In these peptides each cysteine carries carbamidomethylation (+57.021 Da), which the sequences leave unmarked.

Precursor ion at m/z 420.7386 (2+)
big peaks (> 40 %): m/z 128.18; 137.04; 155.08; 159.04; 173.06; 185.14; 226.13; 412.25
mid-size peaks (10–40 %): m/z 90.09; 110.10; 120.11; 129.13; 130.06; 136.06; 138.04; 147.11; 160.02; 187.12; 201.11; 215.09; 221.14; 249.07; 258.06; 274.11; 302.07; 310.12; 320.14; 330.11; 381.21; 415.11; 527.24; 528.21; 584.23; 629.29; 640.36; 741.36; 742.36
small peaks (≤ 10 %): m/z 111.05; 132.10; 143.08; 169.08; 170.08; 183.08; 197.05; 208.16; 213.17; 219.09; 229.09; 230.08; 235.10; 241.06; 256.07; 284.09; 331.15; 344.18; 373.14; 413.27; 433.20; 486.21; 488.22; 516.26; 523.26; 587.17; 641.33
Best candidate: VTLDWAK[Label:13C(6)15N(2)] - 99%
Modifications: a heavy SILAC label on K7
Formula: C33[13C]6H61N7[15N]2O11
Monoisotopic mass: 839.4633 Da
Mass error: -0.7 ppm
Share of listed intensity explained: 38%
Neutral mass: 839.463 Da
Order not shown by the fragments: D4-W5
Peaks accounted for:
155.08  y1
226.13  y2
527.24  y4
640.36  y5
741.36  y6
201.11  b2
137.04  y1-18
208.16  y2-18
183.08  b2-18
173.06  a2
159.04  Imm-W
528.21  y4 isotope
641.33  y5 isotope
742.36  y6 isotope

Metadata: The sample was prepared from Homo sapiens. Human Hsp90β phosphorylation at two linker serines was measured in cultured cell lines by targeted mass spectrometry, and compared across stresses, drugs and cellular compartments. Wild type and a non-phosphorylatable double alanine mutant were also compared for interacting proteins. Measurements were performed with Orbitrap Fusion as the instrument. Fragment masses are of low resolution, good to about 0.5 m/z.